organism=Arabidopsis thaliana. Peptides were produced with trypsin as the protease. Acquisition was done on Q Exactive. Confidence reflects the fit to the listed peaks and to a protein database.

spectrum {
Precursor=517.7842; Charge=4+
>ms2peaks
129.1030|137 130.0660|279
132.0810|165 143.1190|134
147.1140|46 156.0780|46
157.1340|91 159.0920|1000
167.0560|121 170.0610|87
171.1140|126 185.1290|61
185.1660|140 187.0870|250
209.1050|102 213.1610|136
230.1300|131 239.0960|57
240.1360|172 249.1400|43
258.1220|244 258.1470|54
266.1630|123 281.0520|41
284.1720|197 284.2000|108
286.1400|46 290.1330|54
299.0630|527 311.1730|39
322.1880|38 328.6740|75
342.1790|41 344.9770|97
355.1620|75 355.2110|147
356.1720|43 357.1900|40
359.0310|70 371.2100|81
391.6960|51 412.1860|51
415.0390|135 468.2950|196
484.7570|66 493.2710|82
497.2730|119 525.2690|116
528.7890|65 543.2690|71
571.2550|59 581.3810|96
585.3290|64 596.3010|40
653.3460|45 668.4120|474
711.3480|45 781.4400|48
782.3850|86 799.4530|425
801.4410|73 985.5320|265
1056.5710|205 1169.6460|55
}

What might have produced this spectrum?
1) EKDGIWAVLAWMSILAHK, probability 99%

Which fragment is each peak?
m/z 147.11: y1
m/z 284.17: y2
m/z 355.21: y3
m/z 468.30: y4
m/z 581.38: y5
m/z 668.41: y6
m/z 799.45: y7
m/z 985.53: y8
m/z 493.27: y8^2
m/z 1056.57: y9
m/z 528.79: y9^2
m/z 1169.65: y10
m/z 585.33: y10^2
m/z 258.15: b2
m/z 187.09: b3^2
m/z 129.10: y1-H2O
m/z 266.16: y2-H2O
m/z 781.44: y7-H2O
m/z 484.76: y8-NH3^2
m/z 240.14: b2-H2O
m/z 355.16: b3-H2O
m/z 412.19: b4-H2O
m/z 525.27: b5-H2O
m/z 711.35: b6-H2O
m/z 782.39: b7-H2O
m/z 391.70: b7-H2O^2
m/z 143.12: GI-CO internal
m/z 157.13: LA-CO internal
m/z 171.11: GI internal
m/z 185.13: LA internal
m/z 185.17: VL-CO internal
m/z 209.11: AH internal
m/z 213.16: VL internal
m/z 284.20: AVL internal
m/z 286.14: DGI internal
m/z 322.19: LAH internal
m/z 371.21: IWA internal
m/z 159.09: immonium W